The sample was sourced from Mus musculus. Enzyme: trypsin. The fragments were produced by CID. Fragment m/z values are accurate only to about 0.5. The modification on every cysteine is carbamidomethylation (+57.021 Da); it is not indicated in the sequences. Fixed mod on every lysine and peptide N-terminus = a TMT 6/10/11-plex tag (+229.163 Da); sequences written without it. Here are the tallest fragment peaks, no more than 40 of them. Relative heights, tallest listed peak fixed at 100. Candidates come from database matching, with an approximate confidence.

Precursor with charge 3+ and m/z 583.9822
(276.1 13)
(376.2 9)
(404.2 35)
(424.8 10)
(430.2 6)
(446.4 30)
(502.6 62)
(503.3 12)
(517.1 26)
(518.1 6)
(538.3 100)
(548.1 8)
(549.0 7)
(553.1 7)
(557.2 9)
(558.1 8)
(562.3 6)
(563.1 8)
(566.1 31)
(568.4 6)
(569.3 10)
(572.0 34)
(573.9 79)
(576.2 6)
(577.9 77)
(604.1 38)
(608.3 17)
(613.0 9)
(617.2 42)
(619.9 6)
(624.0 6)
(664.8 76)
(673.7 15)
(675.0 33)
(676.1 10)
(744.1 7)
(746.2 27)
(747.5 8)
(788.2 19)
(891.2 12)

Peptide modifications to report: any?
None to report.

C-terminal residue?
Arginine [R].

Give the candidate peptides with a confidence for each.
EQEQFLAASLQTR, firm, 99%

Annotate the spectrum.
b(7)^2 at 538.3, b(8)^2 at 573.9, p-H2O^3 at 577.9, b(10)-H2O^2 at 664.8, b(6)^2 at 502.6, b(9)^2 at 617.2, y(5) at 604.1, y(3) at 404.2, y(6) at 675.0, y(7) at 746.2, y(4) at 517.1, b(12)^2 at 788.2, b(9)-H2O^2 at 608.3, b(10)^2 at 673.7, y(2) at 276.1, b(5) at 891.2, y(6)+i at 676.1, b(4) at 744.1, y(8)^2 at 430.2, y(4)+i at 518.1

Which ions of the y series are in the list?
y2, y3, y4, y5, y6, y7 and y8.

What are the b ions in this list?
b4, b5, b6, b7, b8, b9, b10 and b12.